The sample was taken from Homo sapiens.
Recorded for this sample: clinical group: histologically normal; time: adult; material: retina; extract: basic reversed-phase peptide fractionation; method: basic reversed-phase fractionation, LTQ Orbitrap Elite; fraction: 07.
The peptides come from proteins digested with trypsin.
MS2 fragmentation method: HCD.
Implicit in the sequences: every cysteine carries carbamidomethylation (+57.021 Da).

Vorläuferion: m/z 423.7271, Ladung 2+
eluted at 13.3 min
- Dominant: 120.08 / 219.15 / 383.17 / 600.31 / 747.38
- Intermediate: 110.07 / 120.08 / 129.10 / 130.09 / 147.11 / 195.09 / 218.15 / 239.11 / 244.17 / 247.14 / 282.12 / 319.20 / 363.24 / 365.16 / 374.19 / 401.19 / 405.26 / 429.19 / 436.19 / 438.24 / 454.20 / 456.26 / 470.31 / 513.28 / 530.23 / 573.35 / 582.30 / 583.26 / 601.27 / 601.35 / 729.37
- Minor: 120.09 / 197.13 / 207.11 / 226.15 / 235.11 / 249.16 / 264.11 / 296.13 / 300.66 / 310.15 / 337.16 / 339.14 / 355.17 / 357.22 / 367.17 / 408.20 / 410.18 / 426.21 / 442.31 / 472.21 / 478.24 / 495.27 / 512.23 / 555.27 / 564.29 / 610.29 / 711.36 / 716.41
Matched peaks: 147.11 [y1 +K], 218.15 [y2 +A], 319.20 [y3 +T], 456.26 [y4 +H], 513.28 [y5 +G], 600.31 [y6 +S], 300.66 [y6++], 747.38 [y7 +F], 374.19 [y7++], 247.14 [b2 +VF], 129.10 [y1-H2O], 130.09 [y1-NH3], 438.24 [y4-H2O], 495.27 [y5-H2O], 582.30 [y6-H2O], 729.37 [y7-H2O], 219.15 [a2], 195.09 [int(GH)], 207.11 [int(FS-CO)], 235.11 [int(FS)], 239.11 [int(HT)], 264.11 [int(SGH-H2O)], 282.12 [int(SGH)], 296.13 [int(GHT)], 310.15 [int(HTA)], 367.17 [int(GHTA)], 383.17 [int(SGHT)], 429.19 [int(FSGH)], 110.07 [immonium H], 120.08 [immonium F]
Best candidate: VFSGHTAK [0.99]
Mods: none
Calculated monoisotopic mass: 845.4396 Da
Intensity explained: 74%
Backbone bonds with an ion: 7 of 7
Protein's organism: Homo sapiens
Residues the ladder does not order: none